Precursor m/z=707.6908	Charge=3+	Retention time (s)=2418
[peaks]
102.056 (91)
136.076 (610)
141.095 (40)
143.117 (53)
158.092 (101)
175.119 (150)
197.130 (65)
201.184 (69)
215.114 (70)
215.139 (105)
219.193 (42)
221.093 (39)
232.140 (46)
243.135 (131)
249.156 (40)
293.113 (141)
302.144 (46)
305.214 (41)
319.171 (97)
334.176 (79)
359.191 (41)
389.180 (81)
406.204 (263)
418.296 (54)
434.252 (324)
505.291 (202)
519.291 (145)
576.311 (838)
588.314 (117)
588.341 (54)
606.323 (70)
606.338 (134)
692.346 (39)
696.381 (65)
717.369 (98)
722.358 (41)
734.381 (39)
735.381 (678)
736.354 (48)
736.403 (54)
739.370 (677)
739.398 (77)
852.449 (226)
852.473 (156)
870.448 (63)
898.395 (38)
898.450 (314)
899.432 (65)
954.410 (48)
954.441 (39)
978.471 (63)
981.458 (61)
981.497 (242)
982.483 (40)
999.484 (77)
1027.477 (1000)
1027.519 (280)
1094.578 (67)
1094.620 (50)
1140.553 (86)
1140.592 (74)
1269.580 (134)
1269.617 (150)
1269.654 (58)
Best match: (itraq8)-EATEYEIELYGISSGR
How sure: secure, 99%
PTMs: an iTRAQ 8-plex tag on the N-terminus
Molecular formula: C86[13C]7H145N22[15N]O33
Precursor error: -3.5 ppm
Backbone bonds with an ion: 15 of 15
Protein: Tenascin C (TNC, A0ABI7X4E5)
Protein positions: 1773-1788
Precursor neutral mass: 2120.051 Da
Stretches of unproven order: none
Annotation: 102.06 E immonium; 136.08 Y immonium; 158.09 y1-NH3; 175.12 y1; 215.11 y2-NH3; 215.14 internal-EI-CO; 221.09 internal-YG; 232.14 y2; 243.14 internal-EI; 293.11 internal-EY; 302.14 y3-NH3; 305.21 cleaved tag; 319.17 y3; 334.18 internal-LYG; 389.18 y4-NH3; 406.20 y4; 434.25 b1; 505.29 b2; 519.29 y5; 576.31 y6; 606.34 b3; 717.37 b4-H2O; 735.38 b4; 739.37 y7; 852.45 y8; 870.45 a5; 898.45 b5; 981.50 y9; 1027.48 b6; 1094.58 y10; 1140.55 b7; 1269.62 b8

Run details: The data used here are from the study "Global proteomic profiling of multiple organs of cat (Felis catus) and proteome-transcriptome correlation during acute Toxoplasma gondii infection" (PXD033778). Organism: Felis catus. Sample conditions: time: 7 days post-infection. The protease used was trypsin. Instrument used: TripleTOF 5600.